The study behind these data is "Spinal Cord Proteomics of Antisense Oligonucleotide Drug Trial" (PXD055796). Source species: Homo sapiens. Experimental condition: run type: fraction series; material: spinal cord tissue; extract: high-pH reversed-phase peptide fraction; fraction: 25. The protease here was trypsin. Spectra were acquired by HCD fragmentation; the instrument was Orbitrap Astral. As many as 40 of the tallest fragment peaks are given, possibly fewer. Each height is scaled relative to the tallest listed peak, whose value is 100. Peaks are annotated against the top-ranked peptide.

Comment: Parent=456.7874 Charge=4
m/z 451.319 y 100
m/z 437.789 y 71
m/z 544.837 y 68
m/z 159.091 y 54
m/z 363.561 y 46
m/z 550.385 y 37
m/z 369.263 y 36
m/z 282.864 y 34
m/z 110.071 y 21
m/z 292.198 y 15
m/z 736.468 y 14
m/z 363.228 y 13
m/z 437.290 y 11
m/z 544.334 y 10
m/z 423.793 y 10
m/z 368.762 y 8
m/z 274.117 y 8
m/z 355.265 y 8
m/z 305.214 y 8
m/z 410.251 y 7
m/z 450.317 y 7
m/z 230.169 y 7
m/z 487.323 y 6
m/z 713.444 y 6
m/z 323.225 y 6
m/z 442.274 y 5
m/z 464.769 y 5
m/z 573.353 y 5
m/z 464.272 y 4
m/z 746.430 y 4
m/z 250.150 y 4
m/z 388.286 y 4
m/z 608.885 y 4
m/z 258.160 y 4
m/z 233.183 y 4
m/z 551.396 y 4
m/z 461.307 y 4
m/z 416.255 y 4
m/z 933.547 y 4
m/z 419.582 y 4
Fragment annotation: 451.319 = y(1) +K(+304.21); 550.385 = y(2) +V; 736.468 = y(3) +W; 369.263 = b(1)++ +(+304.21)-K(+304.21); 437.789 = b(2)++ +H; 292.198 = b(2)+++; 487.323 = b(3)++ +V; 544.837 = b(4)++ +D; 363.561 = b(4)+++; 933.547 = y(5)-NH3; 110.071 = imm H; 159.091 = imm W; 305.214 = tag ion
Peptide matches:
#1 (+304.21)-K(+304.21)HVDWVK(+304.21) [confident]
Theoretical neutral mass: 1823.1239 Da
Intensity explained: 71%
Cleavages seen: 6 of 6
From protein: Adenylyl cyclase-associated protein 1 (CAP1, Q01518)
Species: Homo sapiens
Measured neutral mass: 1823.120 Da